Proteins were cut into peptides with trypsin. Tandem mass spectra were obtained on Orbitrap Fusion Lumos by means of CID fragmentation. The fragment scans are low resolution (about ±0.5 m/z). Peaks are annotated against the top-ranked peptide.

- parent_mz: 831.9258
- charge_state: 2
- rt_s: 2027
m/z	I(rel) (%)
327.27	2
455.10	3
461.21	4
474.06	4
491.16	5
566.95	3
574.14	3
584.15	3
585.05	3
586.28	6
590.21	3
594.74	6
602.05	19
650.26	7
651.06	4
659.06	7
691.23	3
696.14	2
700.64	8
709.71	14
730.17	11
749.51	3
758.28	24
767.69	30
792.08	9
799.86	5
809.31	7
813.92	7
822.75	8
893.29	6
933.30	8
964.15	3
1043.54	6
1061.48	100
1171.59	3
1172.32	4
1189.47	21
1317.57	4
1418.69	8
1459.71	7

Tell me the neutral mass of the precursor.
1661.837 Da, calculated as (m/z − 1.00728) × 2.

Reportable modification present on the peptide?
No, none to report.

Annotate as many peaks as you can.
| m/z | ion |
|---|---|
| 461.21 | y4 |
| 590.21 | y5 +E |
| 691.23 | y6 +T |
| 792.08 | y7 +T |
| 893.29 | y8 +T |
| 1061.48 | y10 +PA |
| 1189.47 | y11 +Q |
| 1317.57 | y12 +Q |
| 1418.69 | y13 +T |
| 709.71 | y13++ |
| 758.28 | y14++ +P |
| 474.06 | b4 |
| 602.05 | b5 +Q |
| 1043.54 | y10-H2O |
| 1171.59 | y11-H2O |
| 1172.32 | y11-NH3 |
| 650.26 | y12-H2O++ |
| 584.15 | b5-H2O |
| 574.14 | a5 |
| 822.75 | p-H2O++ |

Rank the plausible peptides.
FPTQQPATTTEASRK
Confidence in the match: very high
Lower-ranked matches: none

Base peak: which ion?
The annotation at m/z 1061.48 is y10, which stands for the last 10 residues (PATTTEASRK), charge 1+.